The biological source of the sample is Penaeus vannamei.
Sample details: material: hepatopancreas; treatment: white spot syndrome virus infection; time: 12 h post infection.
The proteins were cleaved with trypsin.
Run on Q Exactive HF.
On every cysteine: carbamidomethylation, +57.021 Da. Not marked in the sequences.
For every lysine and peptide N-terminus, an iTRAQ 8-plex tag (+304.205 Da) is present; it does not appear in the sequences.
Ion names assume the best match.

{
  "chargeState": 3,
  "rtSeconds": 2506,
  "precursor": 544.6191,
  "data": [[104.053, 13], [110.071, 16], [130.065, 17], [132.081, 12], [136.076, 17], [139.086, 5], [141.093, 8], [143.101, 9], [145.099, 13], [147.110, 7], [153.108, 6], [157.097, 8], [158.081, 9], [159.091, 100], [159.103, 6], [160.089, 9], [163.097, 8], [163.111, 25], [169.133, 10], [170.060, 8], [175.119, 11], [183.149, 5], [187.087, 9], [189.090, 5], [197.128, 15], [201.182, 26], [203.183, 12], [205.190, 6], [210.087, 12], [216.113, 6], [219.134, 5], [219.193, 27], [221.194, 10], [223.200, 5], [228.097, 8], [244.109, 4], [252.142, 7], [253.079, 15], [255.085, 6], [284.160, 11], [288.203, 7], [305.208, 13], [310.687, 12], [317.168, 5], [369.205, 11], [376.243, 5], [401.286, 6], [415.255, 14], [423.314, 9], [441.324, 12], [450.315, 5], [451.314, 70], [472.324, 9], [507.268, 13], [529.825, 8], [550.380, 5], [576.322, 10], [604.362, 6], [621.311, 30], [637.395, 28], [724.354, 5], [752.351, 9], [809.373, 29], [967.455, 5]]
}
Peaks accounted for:
451.314 → y1
637.395 → y2
507.268 → b2
621.311 → b3
752.351 → b4
809.373 → b5
310.687 → y2-NH3 2+
724.354 → a4
104.053 → immonium M
159.091 → immonium W
305.208 → whole tag
Top hit: SDNMGWWK
Est. probability: 99%
Modifications: only the fixed ones; Molecular formula: C60[13C]14H110N18[15N]2O19S; Calculated mass: 1630.8387 Da; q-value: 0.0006; Observed mass: 1630.835 Da; Residues whose order the peaks leave open: S1-D2